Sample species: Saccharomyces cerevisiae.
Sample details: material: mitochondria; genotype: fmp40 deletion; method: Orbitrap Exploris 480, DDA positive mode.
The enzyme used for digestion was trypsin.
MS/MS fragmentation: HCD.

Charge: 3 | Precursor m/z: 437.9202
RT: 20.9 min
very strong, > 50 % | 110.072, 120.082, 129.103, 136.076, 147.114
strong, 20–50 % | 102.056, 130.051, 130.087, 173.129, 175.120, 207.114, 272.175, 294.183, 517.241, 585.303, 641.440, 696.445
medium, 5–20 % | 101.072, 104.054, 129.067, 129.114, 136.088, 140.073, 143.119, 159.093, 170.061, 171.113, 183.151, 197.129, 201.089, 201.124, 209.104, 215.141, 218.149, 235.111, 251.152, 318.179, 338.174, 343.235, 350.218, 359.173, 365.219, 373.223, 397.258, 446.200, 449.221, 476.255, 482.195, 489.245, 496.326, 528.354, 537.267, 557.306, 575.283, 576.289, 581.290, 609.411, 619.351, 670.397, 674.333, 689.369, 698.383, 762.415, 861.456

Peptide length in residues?
12 residues in total.

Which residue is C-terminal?
Lysine, written K.

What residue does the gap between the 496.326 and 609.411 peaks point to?
A difference of 113.085 is observed; it matches leucine or isoleucine (L/I), residue mass 113.084.

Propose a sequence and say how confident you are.
1) RSDSAVSIVHLK (confidence 0.99)

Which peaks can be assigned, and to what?
147.114  y1
397.258  y3
496.326  y4
609.411  y5
696.445  y6
359.173  b3
446.200  b4
517.241  b5
129.103  y1-H2O
130.087  y1-NH3
129.114  a1
489.245  a5
350.218  int. IVH
110.072  H immonium
Another precursor seems to contribute: LARDELYMGNK, charge 3, m/z 437.23; its peaks: y3 318.179, y4 449.221, b5 585.303, b6 698.383, b7 861.456